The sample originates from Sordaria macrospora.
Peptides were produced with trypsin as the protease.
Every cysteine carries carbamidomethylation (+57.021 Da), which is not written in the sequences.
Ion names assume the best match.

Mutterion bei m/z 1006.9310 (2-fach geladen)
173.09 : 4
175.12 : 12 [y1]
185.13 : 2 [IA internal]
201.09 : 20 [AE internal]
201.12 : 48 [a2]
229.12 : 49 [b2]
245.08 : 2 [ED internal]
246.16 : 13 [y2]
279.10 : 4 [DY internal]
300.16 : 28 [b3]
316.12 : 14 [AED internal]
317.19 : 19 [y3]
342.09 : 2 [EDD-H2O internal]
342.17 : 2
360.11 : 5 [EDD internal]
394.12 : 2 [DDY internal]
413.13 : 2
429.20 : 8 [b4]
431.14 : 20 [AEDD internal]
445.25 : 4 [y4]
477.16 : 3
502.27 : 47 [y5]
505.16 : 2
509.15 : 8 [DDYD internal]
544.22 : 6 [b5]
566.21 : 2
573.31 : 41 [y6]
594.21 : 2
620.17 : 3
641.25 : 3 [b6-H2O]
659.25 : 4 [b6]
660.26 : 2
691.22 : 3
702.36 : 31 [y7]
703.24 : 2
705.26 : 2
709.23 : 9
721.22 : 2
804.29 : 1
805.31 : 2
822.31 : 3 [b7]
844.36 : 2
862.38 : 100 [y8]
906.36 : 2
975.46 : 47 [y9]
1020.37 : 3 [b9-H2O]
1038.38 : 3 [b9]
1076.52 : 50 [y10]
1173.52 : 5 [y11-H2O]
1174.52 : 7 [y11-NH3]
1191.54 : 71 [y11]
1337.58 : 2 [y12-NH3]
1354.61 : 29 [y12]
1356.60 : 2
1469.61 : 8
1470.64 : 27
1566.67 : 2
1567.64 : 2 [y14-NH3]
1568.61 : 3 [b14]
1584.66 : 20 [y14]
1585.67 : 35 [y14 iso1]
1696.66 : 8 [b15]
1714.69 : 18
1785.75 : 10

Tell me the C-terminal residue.
Arginine, written R.

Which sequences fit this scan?
DIAEDDYDTLCEAGQAAR
Reliability: very high, 99%

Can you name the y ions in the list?
y1, y2, y3, y4, y5, y6, y7, y8, y9, y10, y11, y12 and y14.

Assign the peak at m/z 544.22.
m/z: 544.22 | Ion: b5 | Description: the first 5 residues (DIAED), charge 1+

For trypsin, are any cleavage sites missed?
No, none.